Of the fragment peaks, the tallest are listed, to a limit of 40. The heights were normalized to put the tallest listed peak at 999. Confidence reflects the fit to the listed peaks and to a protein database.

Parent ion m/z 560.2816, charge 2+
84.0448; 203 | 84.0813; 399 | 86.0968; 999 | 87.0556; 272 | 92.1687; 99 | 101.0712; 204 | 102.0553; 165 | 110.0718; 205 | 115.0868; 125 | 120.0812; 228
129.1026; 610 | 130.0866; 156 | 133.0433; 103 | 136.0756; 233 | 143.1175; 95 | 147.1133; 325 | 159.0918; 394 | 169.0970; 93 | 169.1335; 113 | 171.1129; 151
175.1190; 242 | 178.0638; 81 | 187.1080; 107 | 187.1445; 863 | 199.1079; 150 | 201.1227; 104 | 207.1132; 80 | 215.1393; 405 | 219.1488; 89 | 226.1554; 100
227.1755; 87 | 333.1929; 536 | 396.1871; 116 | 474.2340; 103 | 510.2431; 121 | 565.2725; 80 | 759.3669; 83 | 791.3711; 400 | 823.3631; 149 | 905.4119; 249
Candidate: TLNPEFNER (99%)
Mods: none; Intensity explained: 45%; Backbone bonds with an ion: 4 of 8; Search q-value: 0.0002; Taxon: Mus musculus; Residues the ladder does not order: T1-L2, P4-E5, F6-E8
Ions assigned:
175.1190  y1
565.2725  y4
791.3711  y6
396.1871  y6^2+
905.4119  y7
215.1393  b2
187.1445  a2
84.0448  imm(E-H2O)
86.0968  imm(L/I)
87.0556  imm(N)
102.0553  imm(E)
120.0812  imm(F)

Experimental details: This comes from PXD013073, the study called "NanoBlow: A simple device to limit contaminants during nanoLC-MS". The sample under study is from Mus musculus. The sample: material: brain tryptic digest; dose: 100 ng peptide injected. Proteolysis was carried out with trypsin. Acquisition: HCD on Q Exactive.